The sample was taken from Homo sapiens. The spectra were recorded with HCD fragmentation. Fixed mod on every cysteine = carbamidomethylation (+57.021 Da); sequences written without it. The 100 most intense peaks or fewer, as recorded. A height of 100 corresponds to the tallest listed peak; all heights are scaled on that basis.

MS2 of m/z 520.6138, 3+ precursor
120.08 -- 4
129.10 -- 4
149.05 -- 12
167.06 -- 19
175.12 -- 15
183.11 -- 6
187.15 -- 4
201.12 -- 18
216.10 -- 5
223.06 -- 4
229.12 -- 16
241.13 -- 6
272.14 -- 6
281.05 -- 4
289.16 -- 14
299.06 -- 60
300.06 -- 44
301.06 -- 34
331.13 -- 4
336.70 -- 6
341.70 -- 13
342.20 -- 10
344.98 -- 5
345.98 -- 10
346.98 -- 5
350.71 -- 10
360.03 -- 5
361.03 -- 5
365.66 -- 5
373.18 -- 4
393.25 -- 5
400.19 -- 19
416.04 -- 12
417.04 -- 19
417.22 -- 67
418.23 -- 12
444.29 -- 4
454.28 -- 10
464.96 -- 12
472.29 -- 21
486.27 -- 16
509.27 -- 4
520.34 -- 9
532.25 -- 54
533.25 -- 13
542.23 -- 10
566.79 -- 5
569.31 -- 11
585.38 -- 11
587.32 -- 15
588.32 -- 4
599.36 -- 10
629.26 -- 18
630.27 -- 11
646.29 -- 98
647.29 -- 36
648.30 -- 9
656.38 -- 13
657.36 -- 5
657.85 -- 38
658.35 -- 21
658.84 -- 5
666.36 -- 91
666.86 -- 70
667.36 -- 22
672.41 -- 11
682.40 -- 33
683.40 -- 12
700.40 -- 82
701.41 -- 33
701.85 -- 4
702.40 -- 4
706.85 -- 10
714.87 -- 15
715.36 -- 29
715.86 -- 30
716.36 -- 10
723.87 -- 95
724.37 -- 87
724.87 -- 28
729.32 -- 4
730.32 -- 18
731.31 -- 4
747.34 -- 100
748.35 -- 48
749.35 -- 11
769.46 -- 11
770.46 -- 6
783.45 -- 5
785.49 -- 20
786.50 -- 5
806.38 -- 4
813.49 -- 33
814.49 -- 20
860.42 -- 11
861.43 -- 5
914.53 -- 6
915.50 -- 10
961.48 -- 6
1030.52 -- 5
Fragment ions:
y6: 747.34
y5: 646.29
b6: 700.40
y3: 417.22
y4: 532.25
y6 isotope: 748.35
y5 isotope: 647.29
b7: 813.49
b6 isotope: 701.41
b6-H2O: 682.40
a7: 785.49
b7 isotope: 814.49
y3-NH3: 400.19
y6-NH3: 730.32
y5-NH3: 629.26
b4: 486.27
y1: 175.12
y2: 289.16
b6-H2O^2: 341.70
y4 isotope: 533.25
y3 isotope: 418.23
b6-H2O isotope: 683.40
y7: 860.42
a6: 672.41
y6 2nd isotope: 749.35
b6-H2O^2 isotope: 342.20
b6^2: 350.71
b5: 599.36
y5 2nd isotope: 648.30
y2-NH3: 272.14
y8: 961.48
b8: 914.53
a7 isotope: 786.50
y7 isotope: 861.43
int(TN): 216.10
y6-NH3^2: 365.66
int(TND): 331.13
b6 2nd isotope: 702.40
y6-NH3 isotope: 731.31
y6-H2O: 729.32
Ranking:
- N[Deamidated]KNKITITNDQNR (prob. 0.75)
- NKN[Deamidated]KITITNDQNR (prob. 0.25)
Taxon: Homo sapiens